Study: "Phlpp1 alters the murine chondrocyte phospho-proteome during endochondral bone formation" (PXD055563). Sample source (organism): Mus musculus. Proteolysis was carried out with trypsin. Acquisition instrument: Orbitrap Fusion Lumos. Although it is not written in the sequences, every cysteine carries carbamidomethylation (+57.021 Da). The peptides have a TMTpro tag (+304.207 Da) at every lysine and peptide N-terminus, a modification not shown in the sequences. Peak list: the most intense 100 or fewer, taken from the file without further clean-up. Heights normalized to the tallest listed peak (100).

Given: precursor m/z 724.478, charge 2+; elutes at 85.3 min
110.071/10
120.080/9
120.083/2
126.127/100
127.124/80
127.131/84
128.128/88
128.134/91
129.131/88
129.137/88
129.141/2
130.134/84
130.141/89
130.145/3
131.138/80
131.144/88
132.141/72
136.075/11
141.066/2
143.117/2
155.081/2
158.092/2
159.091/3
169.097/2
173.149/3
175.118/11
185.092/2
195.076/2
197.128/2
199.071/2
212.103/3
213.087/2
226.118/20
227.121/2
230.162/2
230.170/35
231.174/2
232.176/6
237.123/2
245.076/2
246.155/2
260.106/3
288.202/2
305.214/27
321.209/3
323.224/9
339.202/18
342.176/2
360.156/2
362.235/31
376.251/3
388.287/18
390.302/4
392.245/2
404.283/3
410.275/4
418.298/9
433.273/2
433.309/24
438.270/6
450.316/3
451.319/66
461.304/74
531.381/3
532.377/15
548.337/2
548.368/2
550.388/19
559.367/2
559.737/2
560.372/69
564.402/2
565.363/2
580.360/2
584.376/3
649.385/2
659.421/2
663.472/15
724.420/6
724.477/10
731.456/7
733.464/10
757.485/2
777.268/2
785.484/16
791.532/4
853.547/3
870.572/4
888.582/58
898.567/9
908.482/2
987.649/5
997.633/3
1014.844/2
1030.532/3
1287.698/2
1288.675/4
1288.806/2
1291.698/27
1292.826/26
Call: GVVPQLVK
Certainty: confident, 99%
Modifications: only the fixed ones; Molecular formula: C55[13C]14H120N12[15N]4O16; Theoretical neutral mass: 1446.9419 Da; Explained intensity: 83%; Backbone bonds with an ion: 7 of 7; Protein's organism: Mus musculus
Annotated peaks:
m/z 126.127: reporter ion
m/z 127.124: reporter ion
m/z 127.131: reporter ion
m/z 128.128: reporter ion
m/z 128.134: reporter ion
m/z 129.131: reporter ion
m/z 129.137: reporter ion
m/z 129.141: reporter ion
m/z 130.134: reporter ion
m/z 130.141: reporter ion
m/z 130.145: reporter ion
m/z 131.138: reporter ion
m/z 131.144: reporter ion
m/z 132.141: reporter ion
m/z 197.128: int. VP
m/z 226.118: int. PQ
m/z 227.121: int. PQ iso1
m/z 305.214: whole tag
m/z 339.202: int. PQL
m/z 362.235: b1
m/z 433.309: a2
m/z 438.270: int. VPQL
m/z 451.319: y1
m/z 461.304: b2
m/z 532.377: a3
m/z 550.388: y2
m/z 560.372: b3
m/z 663.472: y3
m/z 724.477: precursor²⁺
m/z 757.485: a5
m/z 785.484: b5
m/z 791.532: y4
m/z 870.572: a6
m/z 888.582: y5
m/z 898.567: b6
m/z 987.649: y6
m/z 997.633: b7